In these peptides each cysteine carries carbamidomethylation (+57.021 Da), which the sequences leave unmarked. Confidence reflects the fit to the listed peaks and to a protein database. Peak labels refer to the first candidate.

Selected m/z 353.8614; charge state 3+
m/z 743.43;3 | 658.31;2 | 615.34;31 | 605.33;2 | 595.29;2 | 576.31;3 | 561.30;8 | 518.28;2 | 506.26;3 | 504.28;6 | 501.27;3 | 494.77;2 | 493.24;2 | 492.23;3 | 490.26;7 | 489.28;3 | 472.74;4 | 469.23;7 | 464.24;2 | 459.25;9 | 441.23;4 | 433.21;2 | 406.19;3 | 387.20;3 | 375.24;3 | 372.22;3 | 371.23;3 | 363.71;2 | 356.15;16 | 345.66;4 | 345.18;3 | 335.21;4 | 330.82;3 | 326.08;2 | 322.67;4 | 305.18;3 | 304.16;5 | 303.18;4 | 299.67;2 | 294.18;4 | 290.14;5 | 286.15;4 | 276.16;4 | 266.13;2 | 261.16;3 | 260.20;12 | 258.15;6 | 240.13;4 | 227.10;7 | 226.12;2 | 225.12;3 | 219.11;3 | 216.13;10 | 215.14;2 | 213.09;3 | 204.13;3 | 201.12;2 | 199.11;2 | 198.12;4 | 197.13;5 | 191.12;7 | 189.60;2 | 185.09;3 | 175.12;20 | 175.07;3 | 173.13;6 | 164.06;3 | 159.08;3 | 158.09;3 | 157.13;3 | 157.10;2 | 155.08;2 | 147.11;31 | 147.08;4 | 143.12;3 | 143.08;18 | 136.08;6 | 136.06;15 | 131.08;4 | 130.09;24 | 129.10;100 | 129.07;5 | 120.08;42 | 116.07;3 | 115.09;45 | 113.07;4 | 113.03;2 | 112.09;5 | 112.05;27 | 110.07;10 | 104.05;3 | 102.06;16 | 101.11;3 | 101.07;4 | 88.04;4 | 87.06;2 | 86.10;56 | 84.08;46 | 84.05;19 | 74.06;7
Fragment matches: {"74.06": "y1 2+", "84.05": "E-H2O immonium", "84.08": "K-NH3 immonium", "86.10": "L/I immonium", "101.11": "K immonium", "102.06": "E immonium", "115.09": "a2", "129.10": "y1-H2O", "130.09": "y1-NH3", "143.08": "b2", "147.11": "y1", "260.20": "y2", "356.15": "internal PEE", "363.71": "y6-NH3 2+", "371.23": "y3-H2O", "372.22": "y6 2+", "459.25": "y8 2+", "469.23": "internal PEEI", "494.77": "y9 2+", "615.34": "y5", "743.43": "y6"}
Rank 1: AASSKPEEIK (high, 99%)
Mods: none | Molecular formula: C45H78N12O17 | Calculated mass: 1058.5608 Da | Precursor mass error: +1.5 ppm | Explained intensity: 54% | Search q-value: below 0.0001 | Taxon: Homo sapiens | Neutral mass: 1058.562 Da

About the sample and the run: Species sampled: Homo sapiens. Sample conditions: treatment: vehicle (DMSO); time: 7 h; method: label-free. Cleaved with trypsin. The peptide ions were fragmented by HCD.